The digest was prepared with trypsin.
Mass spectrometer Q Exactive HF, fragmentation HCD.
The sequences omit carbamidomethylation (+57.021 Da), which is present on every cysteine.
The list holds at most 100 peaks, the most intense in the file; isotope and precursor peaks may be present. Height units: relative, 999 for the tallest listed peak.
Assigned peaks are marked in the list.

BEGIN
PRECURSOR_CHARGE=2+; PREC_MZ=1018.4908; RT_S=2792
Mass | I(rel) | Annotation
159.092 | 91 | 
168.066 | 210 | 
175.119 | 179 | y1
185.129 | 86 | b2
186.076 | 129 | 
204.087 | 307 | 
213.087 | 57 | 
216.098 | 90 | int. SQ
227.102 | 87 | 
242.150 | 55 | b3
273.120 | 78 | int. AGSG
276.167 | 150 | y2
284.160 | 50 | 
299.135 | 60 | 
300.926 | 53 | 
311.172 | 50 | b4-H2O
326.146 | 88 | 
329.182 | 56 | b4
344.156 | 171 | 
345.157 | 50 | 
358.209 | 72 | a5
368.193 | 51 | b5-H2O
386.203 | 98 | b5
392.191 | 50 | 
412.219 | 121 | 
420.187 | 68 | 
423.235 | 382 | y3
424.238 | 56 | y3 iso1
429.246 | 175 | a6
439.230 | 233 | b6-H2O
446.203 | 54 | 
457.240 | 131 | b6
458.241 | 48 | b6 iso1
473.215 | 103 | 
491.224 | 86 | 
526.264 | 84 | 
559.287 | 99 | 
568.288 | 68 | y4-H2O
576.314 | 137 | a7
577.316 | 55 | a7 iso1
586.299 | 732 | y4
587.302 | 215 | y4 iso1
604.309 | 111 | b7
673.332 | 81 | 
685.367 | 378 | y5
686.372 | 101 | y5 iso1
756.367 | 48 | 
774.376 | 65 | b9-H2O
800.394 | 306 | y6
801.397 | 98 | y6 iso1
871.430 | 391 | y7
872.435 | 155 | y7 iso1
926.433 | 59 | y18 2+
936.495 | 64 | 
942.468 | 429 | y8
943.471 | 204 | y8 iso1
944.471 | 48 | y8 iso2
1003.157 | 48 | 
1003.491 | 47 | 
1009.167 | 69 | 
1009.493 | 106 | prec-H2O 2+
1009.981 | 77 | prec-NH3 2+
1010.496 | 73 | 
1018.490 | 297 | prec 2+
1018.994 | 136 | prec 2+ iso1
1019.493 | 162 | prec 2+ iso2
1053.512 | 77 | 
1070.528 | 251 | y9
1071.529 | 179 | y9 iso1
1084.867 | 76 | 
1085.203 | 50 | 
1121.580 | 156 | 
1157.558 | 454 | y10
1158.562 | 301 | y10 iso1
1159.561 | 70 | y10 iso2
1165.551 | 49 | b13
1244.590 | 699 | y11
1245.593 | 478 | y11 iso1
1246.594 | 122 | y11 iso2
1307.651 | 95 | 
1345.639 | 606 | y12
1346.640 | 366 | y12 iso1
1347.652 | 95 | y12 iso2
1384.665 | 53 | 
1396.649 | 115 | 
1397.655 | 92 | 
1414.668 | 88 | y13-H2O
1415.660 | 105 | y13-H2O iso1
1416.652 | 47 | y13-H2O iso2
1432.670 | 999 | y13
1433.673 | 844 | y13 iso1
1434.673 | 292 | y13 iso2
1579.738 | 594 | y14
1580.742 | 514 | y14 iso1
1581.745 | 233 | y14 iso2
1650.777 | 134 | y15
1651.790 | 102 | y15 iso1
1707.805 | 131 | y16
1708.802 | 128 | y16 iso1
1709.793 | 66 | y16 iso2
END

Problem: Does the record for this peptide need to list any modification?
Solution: None.

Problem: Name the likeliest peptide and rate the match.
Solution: LAGSGAFSTSSQAADVYFTR
Est. probability: 99%
Lower-ranked matches: none

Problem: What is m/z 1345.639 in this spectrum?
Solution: Assignment for m/z 1345.639: y12, i.e. the last 12 residues (TSSQAADVYFTR), charge 1+.

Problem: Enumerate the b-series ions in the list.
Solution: b2, b3, b4, b5, b6, b7 and b13.

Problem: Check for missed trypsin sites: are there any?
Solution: There are none.